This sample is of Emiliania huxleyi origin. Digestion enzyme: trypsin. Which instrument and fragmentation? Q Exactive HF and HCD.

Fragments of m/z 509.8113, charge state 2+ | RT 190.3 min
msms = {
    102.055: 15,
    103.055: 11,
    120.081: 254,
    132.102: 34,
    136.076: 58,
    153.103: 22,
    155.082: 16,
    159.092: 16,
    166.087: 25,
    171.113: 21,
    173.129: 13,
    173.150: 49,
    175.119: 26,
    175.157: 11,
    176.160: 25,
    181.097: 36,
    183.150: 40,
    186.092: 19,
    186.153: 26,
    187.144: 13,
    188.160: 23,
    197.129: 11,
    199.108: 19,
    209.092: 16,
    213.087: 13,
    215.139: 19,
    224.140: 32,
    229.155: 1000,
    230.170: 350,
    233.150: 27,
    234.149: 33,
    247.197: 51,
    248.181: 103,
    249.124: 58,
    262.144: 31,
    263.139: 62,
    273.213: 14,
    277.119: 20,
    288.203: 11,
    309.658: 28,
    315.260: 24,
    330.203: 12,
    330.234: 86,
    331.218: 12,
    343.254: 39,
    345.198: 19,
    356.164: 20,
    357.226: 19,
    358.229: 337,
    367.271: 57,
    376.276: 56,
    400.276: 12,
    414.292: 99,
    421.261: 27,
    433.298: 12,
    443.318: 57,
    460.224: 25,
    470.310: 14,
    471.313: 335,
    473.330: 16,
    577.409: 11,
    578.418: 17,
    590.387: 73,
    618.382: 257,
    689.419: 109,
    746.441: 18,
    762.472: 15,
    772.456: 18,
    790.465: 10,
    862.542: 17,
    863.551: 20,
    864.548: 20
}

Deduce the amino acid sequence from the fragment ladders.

Precursor (2+) at m/z 509.8113: neutral mass 1017.608 Da.

With water plus a proton (19.018) as the starting point, the y ladder from the C-terminus reads:
y1 132.102: +113.084 = L/I
y2 229.155: +97.053 = P
y3 330.203: +101.048 = T
Intact peptide (MH+) less the final y ion: 688.41 = a gap, not read here

b series, read from the N-terminus, starting from a proton (1.007):
b1 358.229: +357.222 = Q with the terminal +229.16
b2 471.313: +113.084 = L/I
b3 618.382: +147.069 = F
b4 689.419: +71.037 = A
b5 790.465: +101.046 = T
Step from the last b ion to MH+ less water: 210.14 = possibly L/I + P

The matched sequence, (+229.16)-QLFATPL, has a theoretical mass of 1017.606 Da. The masses do not tell L from I, so that choice is not read from the ladders.

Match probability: 95%
Identified fragments: 120.081 immonium F; 132.102 y1; 171.113 int(TP-28); 181.097 int(TP-18); 199.108 int(TP); 229.155 y2; 230.170 intact tag; 330.203 y3; 330.234 a1; 358.229 b1; 443.318 a2; 471.313 b2; 590.387 a3; 618.382 b3; 689.419 b4; 762.472 a5; 772.456 b5-18; 790.465 b5